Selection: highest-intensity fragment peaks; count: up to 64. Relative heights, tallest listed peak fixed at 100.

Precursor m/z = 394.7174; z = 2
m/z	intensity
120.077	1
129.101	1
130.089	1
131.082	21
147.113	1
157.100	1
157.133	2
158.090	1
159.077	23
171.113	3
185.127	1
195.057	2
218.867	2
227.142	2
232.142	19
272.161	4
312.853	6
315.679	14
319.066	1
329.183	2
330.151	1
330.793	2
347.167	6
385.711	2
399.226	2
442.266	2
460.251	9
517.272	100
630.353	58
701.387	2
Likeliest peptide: SALGLDGR (confidence 0.99)
Precursor error: +1.8 ppm
Share of listed intensity explained: 92%
Backbone bonds with an ion: 6 of 7
Precursor neutral mass: 787.420 Da
Residues whose order the peaks leave open: G7-R8
Fragment annotation: 131.082 a2 | 157.133 int. AL-CO | 158.090 y1-NH3 | 159.077 b2 | 171.113 int. LG | 185.127 int. AL | 232.142 y2 | 272.161 b3 | 315.679 y6^2+ | 329.183 b4 | 347.167 y3 | 385.711 prec-H2O^2+ | 399.226 int. LGLD | 442.266 b5 | 460.251 y4 | 517.272 y5 | 630.353 y6 | 701.387 y7

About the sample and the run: The sample originates from Cannabis sativa. Conditions of this sample: material: hypocotyl; treatment: cadmium + silicon. Enzyme: trypsin. Spectra were recorded on TripleTOF 6600 using CID fragmentation.